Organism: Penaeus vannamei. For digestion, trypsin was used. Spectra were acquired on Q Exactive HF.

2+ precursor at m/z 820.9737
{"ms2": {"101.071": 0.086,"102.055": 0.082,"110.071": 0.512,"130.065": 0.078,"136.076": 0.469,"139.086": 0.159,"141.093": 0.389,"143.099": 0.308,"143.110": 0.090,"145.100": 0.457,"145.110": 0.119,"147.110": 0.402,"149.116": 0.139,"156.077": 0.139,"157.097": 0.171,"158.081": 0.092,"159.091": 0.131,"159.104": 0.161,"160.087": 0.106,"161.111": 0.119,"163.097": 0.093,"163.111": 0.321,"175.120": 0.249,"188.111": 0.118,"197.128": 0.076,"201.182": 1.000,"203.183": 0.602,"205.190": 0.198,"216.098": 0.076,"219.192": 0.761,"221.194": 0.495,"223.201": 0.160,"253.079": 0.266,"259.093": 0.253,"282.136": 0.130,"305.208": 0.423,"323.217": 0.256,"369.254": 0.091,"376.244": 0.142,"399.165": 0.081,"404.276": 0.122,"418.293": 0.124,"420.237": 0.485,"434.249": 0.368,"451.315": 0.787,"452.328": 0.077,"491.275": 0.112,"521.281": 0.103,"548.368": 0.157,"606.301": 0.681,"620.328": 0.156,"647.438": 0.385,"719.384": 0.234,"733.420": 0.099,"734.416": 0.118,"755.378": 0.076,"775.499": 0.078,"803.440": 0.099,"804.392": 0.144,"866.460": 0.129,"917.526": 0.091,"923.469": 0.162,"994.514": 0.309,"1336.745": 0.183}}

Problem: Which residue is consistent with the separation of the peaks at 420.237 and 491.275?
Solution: They sit 71.038 apart, and that matches alanine (A) (residue mass 71.037).

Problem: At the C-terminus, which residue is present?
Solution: K, that is, lysine.

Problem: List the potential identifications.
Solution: {"[iTRAQ8plex]-DADIFGAPVK[iTRAQ8plex]": 0.99}

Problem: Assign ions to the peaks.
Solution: b1+ 420.237, y1+ 451.315, b2+ 491.275, b3+ 606.301, y3+ 647.438, b4+ 719.384, y5+ 775.499, b5+ 866.460, b6+ 923.469, b7+ 994.514

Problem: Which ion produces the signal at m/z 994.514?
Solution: m/z 994.514 corresponds to b7+, i.e. the first 7 residues (DADIFGA), charge 1+.